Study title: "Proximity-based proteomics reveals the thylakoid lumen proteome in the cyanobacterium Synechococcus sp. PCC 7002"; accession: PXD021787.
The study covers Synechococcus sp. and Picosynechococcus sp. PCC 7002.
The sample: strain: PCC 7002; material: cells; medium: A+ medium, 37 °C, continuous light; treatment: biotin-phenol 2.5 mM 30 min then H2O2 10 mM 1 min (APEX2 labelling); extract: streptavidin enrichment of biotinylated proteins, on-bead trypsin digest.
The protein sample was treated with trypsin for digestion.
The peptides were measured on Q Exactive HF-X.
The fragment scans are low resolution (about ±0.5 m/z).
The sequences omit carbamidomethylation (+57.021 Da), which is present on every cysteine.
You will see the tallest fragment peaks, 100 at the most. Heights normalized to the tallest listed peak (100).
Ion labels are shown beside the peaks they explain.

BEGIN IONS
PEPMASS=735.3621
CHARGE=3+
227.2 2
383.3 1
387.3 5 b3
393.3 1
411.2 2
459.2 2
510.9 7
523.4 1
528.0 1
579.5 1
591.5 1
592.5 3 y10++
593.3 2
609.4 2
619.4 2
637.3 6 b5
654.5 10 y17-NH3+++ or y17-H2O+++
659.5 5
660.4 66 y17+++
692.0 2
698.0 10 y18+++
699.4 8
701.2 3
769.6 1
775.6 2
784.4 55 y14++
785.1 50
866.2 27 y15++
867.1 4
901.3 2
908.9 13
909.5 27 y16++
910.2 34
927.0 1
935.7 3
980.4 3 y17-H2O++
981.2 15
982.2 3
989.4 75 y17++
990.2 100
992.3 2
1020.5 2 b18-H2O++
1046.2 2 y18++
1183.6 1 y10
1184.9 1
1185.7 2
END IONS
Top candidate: LLCSYPESAGLEDHLQMIK (very likely, 90%)
PTMs: only the fixed ones
Elemental formula: C96H154N24O31S2
Mass error: -0.4 ppm
Bonds covered: 6 of 18
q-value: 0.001
Protein: Circadian clock oscillator protein KaiC (kaiC, Q6L8L5)
Residues: 343-361
Observed mass: 2203.064 Da
Order not fixed by the main ion series: P6-A9, G10-K19